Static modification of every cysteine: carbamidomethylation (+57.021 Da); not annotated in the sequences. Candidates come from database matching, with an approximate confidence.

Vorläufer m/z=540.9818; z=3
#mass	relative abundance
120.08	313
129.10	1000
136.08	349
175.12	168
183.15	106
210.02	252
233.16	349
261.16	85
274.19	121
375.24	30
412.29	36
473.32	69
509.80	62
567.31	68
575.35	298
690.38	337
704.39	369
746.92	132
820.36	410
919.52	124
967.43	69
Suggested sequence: KLFVDVSKETVTVR
Chance of being right: 99%
Not ruled out: none
PTMs: none
Molecular formula: C73H125N19O22
Bonds covered: 10 of 13
Neutral mass: 1619.924 Da
Order not shown by the fragments: F3-V4, S7-K8, T10-V11
Peaks accounted for:
704.39  y6
233.16  int. LF-CO
690.38  y12 2+
120.08  immonium F
575.35  y5
175.12  y1
746.92  y13 2+
919.52  y8
274.19  y2
261.16  int. LF
567.31  y10 2+
509.80  y9 2+
375.24  y3

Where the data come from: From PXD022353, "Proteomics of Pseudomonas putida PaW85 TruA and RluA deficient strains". Biological source: Pseudomonas putida KT2440. The sample: strain: PaW85 (KT2440 isogenic); material: whole cells; genotype: truA deletion; medium: M9 glucose + casamino acids; time: mid-log phase. Proteolysis: trypsin. The experiment used LTQ Orbitrap XL as its mass spectrometer.